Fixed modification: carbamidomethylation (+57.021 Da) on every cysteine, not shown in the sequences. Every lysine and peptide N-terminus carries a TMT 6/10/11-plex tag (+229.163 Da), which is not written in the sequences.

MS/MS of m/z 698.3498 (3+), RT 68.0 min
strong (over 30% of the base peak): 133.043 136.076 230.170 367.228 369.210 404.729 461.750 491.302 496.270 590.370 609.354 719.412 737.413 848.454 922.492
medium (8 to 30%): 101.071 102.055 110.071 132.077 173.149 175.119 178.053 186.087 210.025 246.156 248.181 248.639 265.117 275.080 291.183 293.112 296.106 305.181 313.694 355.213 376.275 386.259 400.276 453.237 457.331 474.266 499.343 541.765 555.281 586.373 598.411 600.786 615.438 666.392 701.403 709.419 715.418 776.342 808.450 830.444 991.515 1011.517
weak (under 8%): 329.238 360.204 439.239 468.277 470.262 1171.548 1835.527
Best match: HELQANCYEEVKD (0.99)
Mods: only the fixed ones
Elemental formula: C84[13C]8H143N21[15N]2O30S
Calculated monoisotopic mass: 2092.0301 Da
Matched intensity: 79%
Bonds covered: 11 of 12
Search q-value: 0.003
Taxon: Mus musculus
Measured neutral mass: 2092.028 Da
Specificity: one end was not made by the enzyme
Residues the ladder does not order: K12-D13
Matched peaks:
- imm(Q), 101.07
- imm(E), 102.06
- imm(H), 110.07
- imm(C(cam)), 133.04
- imm(Y), 136.08
- int(AN), 186.09
- cleaved tag, 230.17
- y2 2+, 246.16
- b2 2+, 248.64
- int(YE-CO), 265.12
- int(NC), 275.08
- int(YE), 293.11
- b3 2+, 305.18
- b1, 367.23
- b4 2+, 369.21
- b5 2+, 404.73
- b6-NH3 2+, 453.24
- int(VK), 457.33
- b6 2+, 461.75
- a2, 468.28
- y2, 491.30
- b2, 496.27
- b7 2+, 541.77
- int(EVK), 586.37
- y3, 590.37
- b3, 609.35
- y4-H2O, 701.40
- a4, 709.42
- int(EEVK), 715.42
- y4, 719.41
- b4, 737.41
- b5, 808.45
- y5-H2O, 830.44
- y5, 848.45
- b6, 922.49
- y6, 1011.52
- y7, 1171.55

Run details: Sample from Mus musculus. Conditions of this sample: material: primary lung fibroblasts; tmt channels: control, hypoosmotic, hyperosmotic, low temperature, high temperature (duplicates) mixed in one run. The peptides come from proteins digested with trypsin. The instrument in this experiment was Q Exactive; ions were fragmented by HCD.